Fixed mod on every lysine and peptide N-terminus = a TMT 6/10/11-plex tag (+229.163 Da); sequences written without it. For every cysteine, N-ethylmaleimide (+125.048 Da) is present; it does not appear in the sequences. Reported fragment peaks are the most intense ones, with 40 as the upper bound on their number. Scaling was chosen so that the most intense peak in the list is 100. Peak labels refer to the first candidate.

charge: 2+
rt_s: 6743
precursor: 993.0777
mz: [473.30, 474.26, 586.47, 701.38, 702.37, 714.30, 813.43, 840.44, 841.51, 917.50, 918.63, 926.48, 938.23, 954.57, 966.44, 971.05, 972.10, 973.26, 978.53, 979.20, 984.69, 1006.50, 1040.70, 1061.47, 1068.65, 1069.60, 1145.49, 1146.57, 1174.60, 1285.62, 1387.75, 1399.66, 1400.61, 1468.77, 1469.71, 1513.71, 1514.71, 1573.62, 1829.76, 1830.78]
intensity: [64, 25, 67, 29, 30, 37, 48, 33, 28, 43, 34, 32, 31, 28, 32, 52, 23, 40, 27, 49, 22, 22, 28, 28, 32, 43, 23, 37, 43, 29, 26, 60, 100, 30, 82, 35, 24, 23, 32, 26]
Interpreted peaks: 473.30 [y_2], 586.47 [y_3], 701.38 [y_4], 917.50 [y_6], 1145.49 [y_8], 1468.77 [y_11], 840.44 [b_5], 1068.65 [b_7], 1399.66 [b_10], 1040.70 [a_7], 474.26 [y_2 M+1]
Potential peptides:
- TWPLILDTDDLPK: very strong, 99%
Molecular formula: C87[13C]8H151N17[15N]2O26
Theoretical neutral mass: 1984.1287 Da
Explained intensity: 29%
Source protein: Disco interacting protein 2 homolog C (Dip2c, E9PWR4)
Residues: 1108-1120
Organism: Mus musculus
Order not shown by the fragments: T1-W2, P3-I5, L6-D7, T8-D9, P12-K13

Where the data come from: This sample is of Mus musculus origin. Enzyme used for proteolysis: trypsin. Setup: LTQ Orbitrap Velos, CID. Fragment m/z values are accurate only to about 0.5.